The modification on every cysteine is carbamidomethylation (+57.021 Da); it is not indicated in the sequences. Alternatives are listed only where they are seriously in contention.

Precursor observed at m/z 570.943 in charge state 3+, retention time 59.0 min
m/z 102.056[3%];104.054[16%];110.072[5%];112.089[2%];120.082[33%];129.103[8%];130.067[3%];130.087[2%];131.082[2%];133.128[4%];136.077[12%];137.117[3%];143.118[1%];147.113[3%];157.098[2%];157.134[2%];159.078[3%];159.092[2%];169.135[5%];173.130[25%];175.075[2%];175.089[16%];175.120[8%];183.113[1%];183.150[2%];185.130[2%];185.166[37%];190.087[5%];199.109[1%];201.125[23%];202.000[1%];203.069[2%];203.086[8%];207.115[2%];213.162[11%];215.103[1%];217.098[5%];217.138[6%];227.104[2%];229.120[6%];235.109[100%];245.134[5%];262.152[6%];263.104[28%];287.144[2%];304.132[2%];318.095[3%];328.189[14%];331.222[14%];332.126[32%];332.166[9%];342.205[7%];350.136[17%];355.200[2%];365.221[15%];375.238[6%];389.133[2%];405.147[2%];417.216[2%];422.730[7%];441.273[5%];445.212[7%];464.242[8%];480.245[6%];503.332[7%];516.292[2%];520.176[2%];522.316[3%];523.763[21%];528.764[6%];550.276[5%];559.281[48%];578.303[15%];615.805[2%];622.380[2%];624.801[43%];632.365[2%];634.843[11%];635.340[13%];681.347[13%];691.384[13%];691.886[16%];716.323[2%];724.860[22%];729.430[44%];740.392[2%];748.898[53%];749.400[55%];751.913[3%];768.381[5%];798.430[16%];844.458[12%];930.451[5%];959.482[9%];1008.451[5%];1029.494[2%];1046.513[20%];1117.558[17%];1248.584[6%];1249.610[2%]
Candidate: DFSLMASDDPEKLSR - secure, 99%
Chemical formula: C72H115N19O27S; Monoisotopic mass: 1709.7931 Da; Bonds covered: 12 of 14; From protein: Arf-GAP with coiled-coil, ANK repeat and PH domain-containing protein 1 (ACAP1, Q15027); Species: Homo sapiens; Precursor neutral mass: 1709.807 Da
Identified fragments: 102.06 imm E, 104.05 imm M, 112.09 imm R-17, 120.08 imm F, 131.08 internal AS-28, 159.08 internal AS, 173.13 internal SL-28, 175.12 y1, 183.11 internal SL-18, 199.11 internal PE-28, 201.13 internal SL, 203.07 internal SD, 203.09 internal MA, 217.14 internal LM-28, 227.10 internal PE, 235.11 a2, 245.13 internal LM, 262.15 y2, 263.10 b2, 318.10 internal SDD, 332.13 b3-18, 332.17 internal SLM, 350.14 b3, 355.20 internal PEK, 365.22 y6^2+, 375.24 y3, 389.13 internal ASDD, 405.15 internal MASD, 422.73 y7^2+, 445.21 b4-18, 480.25 y8^2+, 503.33 y4, 523.76 y9^2+, 550.28 y10-18^2+, 559.28 y10^2+, 624.80 y11^2+, 681.35 y12^2+, 716.32 b13-18^2+, 724.86 y13^2+, 729.43 y6, 844.46 y7, 959.48 y8, 1029.49 y9-17, 1046.51 y9, 1117.56 y10, 1248.58 y11

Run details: The sample derives from Homo sapiens. Conditions of this sample: extract: whole proteome; method: triplex SILAC (light/medium/heavy), basic reversed-phase fractionation, Q Exactive; silac mix: light DMSO, medium lenalidomide 1 uM, heavy lenalidomide 10 uM; fraction: 20. Proteolytic enzyme: trypsin. Note that fragmentation was by HCD.